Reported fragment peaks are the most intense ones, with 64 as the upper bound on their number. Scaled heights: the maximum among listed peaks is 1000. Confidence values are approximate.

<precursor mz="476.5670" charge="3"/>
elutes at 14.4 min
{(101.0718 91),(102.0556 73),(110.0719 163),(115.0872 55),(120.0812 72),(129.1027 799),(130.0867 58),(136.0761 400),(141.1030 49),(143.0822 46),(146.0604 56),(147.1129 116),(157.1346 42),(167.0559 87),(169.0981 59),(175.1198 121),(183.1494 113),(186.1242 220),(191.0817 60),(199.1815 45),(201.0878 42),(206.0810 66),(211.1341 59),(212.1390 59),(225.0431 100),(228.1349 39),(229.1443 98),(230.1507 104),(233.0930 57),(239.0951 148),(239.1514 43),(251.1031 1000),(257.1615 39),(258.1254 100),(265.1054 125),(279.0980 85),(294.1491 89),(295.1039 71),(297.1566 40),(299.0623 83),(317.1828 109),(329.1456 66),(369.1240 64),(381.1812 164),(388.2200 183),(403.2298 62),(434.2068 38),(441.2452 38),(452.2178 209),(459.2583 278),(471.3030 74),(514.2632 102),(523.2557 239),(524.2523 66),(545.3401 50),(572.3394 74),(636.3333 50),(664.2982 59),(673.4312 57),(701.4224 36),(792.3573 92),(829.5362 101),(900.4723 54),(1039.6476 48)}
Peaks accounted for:
- y1, 147.1129
- y2, 294.1491
- y3, 381.1812
- y4, 452.2178
- y5, 523.2557
- y6, 636.3333
- b2, 279.0980
- b6, 664.2982
- b7, 792.3573
- y1-H2O, 129.1027
- y1-NH3, 130.0867
- y2-CH4SO, 230.1507
- y3-CH4SO, 317.1828
- y4-CH4SO, 388.2200
- y4-H2O, 434.2068
- y5-CH4SO, 459.2583
- y6-CH4SO, 572.3394
- a2, 251.1031
- int. GKA, 257.1615
- int. AEQ, 329.1456
- imm Q, 101.0718
- imm E, 102.0556
- imm Y, 136.0761
Likeliest peptide: DYGKAEQLAASM(+15.99)K (99%)
Modifications: oxidation on M12
Error: +2.1 ppm
Matched intensity: 59%
Bond coverage: 8 of 12
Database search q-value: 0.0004
Protein: DUF4398 domain-containing protein (NITMOv2_0279, A0A0K2G6Y9)
Protein's organism: Nitrospira moscoviensis
Measured neutral mass: 1426.679 Da

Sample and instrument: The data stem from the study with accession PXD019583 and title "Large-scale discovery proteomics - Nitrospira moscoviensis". Species sampled: Nitrospira moscoviensis. Sample details: strain: M-1; genome: NZ_CP011801.1; material: cells; medium: NOB mineral salts medium with nitrite; setting: membrane bioreactor, steady state; extract: membrane protein fraction (DDM solubilised). Digestion of the proteins employed trypsin. Spectrometer: Q Exactive.